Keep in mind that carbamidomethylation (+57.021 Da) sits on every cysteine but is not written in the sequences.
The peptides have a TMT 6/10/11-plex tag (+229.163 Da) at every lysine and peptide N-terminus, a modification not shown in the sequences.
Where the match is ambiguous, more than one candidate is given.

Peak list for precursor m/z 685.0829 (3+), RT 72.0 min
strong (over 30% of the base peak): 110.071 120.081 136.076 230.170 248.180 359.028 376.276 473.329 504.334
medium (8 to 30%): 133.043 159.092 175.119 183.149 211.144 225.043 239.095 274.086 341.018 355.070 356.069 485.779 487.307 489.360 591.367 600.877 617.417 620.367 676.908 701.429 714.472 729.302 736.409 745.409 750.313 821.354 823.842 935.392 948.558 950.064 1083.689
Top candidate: EIIRNDGVLLLQALTR (90%)
PTMs: only the fixed ones; Calculated monoisotopic mass: 2052.2258 Da; Mass error: +0.5 ppm; Explained intensity: 18%; Bond coverage: 4 of 15; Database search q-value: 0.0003; Source protein: General vesicular transport factor p115 (Uso1, Q9Z1Z0); Neutral mass: 2052.227 Da
Peak labels: 175.12 is y1, 230.17 is cleaved tag, 485.78 is b6++, 620.37 is b9++, 676.91 is b10++, 701.43 is y6, 1083.69 is y10

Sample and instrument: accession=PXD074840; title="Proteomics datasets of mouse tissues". The material is from Mus musculus. Experimental condition: strain: C57BL/6N; sex: male and female mixed in TMT set. Protease for the digest: trypsin. Precursors were fragmented using HCD; instrument: Orbitrap Exploris 240.